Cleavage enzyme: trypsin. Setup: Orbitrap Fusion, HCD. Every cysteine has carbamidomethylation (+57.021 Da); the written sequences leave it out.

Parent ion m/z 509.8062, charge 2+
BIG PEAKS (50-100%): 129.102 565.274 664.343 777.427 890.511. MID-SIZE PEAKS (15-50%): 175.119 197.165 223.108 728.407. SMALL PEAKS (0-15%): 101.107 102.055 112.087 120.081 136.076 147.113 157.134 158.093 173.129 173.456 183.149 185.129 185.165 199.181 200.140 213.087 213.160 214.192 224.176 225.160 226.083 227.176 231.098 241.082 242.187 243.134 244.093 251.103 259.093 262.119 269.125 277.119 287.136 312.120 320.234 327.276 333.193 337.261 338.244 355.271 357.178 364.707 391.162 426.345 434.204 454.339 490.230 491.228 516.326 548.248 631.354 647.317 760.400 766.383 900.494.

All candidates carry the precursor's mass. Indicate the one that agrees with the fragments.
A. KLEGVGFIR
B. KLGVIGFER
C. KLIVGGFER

Candidate C.

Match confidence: almost certain, 99%
Fragment ions:
| m/z | ion |
|---|---|
| 101.107 | a1 |
| 102.055 | immonium E |
| 112.087 | immonium R-NH3 |
| 120.081 | immonium F |
| 158.093 | y1-NH3 |
| 175.119 | y1 |
| 185.165 | IV-CO internal |
| 199.181 | LI-CO internal |
| 213.160 | IV internal |
| 214.192 | a2 |
| 224.176 | b2-H2O |
| 225.160 | b2-NH3 |
| 227.176 | LI internal |
| 242.187 | b2 |
| 262.119 | GGF internal |
| 277.119 | FE internal |
| 287.136 | y2-NH3 |
| 327.276 | a3 |
| 337.261 | b3-H2O |
| 338.244 | b3-NH3 |
| 355.271 | b3 |
| 391.162 | GGFE internal |
| 426.345 | a4 |
| 434.204 | y3-NH3 |
| 454.339 | b4 |
| 491.228 | y4-NH3 |
| 548.248 | y5-NH3 |
| 565.274 | y5 |
| 647.317 | y6-NH3 |
| 664.343 | y6 |
| 760.400 | y7-NH3 |
| 777.427 | y7 |
| 890.511 | y8 |